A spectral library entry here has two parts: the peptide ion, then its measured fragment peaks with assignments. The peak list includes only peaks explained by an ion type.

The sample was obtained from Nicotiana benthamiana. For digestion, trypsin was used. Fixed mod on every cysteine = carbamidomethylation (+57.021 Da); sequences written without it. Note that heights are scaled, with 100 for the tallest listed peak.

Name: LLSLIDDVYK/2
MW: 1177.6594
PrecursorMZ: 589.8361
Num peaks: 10
344.143 12 internal IDD
409.241 6 y3
433.230 10 y7^2
467.751 11 y8-H2O^2
639.300 30 y5
752.379 60 y6
865.472 26 y7
934.479 3 y8-H2O
952.500 100 y8
1065.592 18 y9
Probability correct: 0.99

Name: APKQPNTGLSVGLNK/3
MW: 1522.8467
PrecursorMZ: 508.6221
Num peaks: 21
318.671 20 b6^2
369.200 20 b7^2
397.712 20 b8^2
425.251 33 b4
445.246 13 b9-H2O^2
489.260 18 b10-NH3^2
530.328 74 y5
538.291 18 b11-H2O^2
565.311 16 internal PKQPN
575.815 14 b12^2
599.349 12 y6-H2O
617.361 48 y6
636.347 37 b6
678.374 34 y13^2
730.444 42 y7
787.471 65 y8
794.407 8 b8
888.520 28 y9
890.477 69 b9-NH3
907.489 12 b9
1452.814 100 y14
Probability correct: 0.99

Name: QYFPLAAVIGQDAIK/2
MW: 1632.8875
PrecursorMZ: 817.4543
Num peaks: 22
292.130 16 b2
372.154 9 internal GQDA
411.199 5 a3
439.193 14 b3
519.227 10 b4-NH3
521.277 13 internal YFPL
598.355 13 y12^2
598.860 15 y12^2 isotope
631.341 100 y6
632.298 7 b5-NH3
703.348 6 b6-NH3
720.375 52 b6
744.432 22 y7
753.416 20 y14^2
774.391 11 b7-NH3
791.407 7 b7
843.509 10 y8
914.533 65 y9
985.554 84 y10
1195.707 32 y12
1342.769 7 y13
1343.784 8 y13 isotope
Probability correct: 0.99